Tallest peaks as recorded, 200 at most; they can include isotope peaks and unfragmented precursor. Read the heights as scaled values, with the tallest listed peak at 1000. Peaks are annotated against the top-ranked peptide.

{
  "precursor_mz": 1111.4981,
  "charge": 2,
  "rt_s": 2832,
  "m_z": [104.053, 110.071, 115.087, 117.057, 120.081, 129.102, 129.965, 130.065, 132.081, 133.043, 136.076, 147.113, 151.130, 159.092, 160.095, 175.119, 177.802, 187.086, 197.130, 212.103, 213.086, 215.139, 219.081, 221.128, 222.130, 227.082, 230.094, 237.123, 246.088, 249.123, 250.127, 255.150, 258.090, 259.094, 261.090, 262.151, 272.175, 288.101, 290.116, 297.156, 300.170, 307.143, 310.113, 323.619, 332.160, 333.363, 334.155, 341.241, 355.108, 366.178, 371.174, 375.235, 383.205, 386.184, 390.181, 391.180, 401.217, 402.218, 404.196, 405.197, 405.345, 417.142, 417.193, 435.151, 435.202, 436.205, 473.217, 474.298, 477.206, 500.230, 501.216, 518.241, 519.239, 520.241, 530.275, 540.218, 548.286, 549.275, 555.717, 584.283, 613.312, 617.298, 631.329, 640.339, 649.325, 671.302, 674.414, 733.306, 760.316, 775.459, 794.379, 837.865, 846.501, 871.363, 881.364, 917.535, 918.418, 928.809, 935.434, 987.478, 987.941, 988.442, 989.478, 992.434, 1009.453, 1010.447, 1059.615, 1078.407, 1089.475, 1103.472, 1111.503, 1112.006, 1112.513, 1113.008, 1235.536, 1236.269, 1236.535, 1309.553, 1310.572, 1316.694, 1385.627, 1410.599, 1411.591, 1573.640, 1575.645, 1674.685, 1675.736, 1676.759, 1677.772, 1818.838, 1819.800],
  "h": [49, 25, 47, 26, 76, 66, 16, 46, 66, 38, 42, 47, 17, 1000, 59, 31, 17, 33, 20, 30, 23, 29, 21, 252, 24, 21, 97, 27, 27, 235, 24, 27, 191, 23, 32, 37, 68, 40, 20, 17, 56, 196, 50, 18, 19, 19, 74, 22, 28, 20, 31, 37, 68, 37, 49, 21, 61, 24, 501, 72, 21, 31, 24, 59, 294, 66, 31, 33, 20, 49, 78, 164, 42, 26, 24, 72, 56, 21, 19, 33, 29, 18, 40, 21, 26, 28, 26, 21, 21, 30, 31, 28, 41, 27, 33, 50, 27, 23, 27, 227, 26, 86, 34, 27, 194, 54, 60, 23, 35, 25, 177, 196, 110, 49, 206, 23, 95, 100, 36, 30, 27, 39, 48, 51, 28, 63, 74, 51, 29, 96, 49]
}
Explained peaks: y1 +K 147.113; y2 +C[Carbamidomethyl] 307.143; y3 +P 404.196; y4 +N 518.241; y8 987.478; y11 +GQD[Cation:Na] 1309.553; y12 +T 1410.599; y14^2 +TY 837.865; b2 +TF 249.123; b3 +W 435.202; b4 +L 548.286; b5 +T 649.325; b10 1235.536; y1-H2O 129.102; y2-NH3 290.116; y3-H2O 386.184; y4-H2O 500.230; y4-NH3 501.216; b3-H2O 417.193; b4-H2O 530.275; b5-H2O 631.329; b6-H2O 794.379; a2 221.128; parent^2 1111.503; internal-LT-H2O 197.130; internal-NP 212.103; internal-LT 215.139; internal-PC[Carbamidomethyl]-CO 230.094; internal-PC[Carbamidomethyl] 258.090; internal-WL-CO 272.175; internal-WL 300.170; internal-FW 334.155; internal-PC[Carbamidomethyl]L 371.174; internal-WLT-H2O 383.205; internal-WLT 401.217; internal-PC[Carbamidomethyl]LVN 584.283; imm F 120.081; imm C(cam) 133.043; imm Y 136.076; imm W 159.092; imm W isotope 160.095; a2 isotope 222.130; b2 isotope 250.127; internal-PC[Carbamidomethyl] isotope 259.094; internal-WLT isotope 402.218; y3 isotope 405.197; b3 isotope 436.205; parent^2 isotope 1112.006; parent^2 2nd isotope 1112.513; parent^2 3rd isotope 1113.008; b10 isotope 1236.535; y12 isotope 1411.591
Ranked matches:
1. TFWLTYTGQDPC[Carbamidomethyl]LVNPC[Carbamidomethyl]K plus a sodium ion in place of a proton (+21.982 Da), site not determined (good, 90%)
Observed mass: 2220.982 Da

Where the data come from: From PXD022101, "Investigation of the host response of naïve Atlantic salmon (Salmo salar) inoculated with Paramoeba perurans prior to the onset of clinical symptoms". Sample species: Salmo salar. Conditions of this sample: material: blood serum. The proteins underwent trypsin digestion. Spectra were acquired by HCD fragmentation; the instrument was Q Exactive.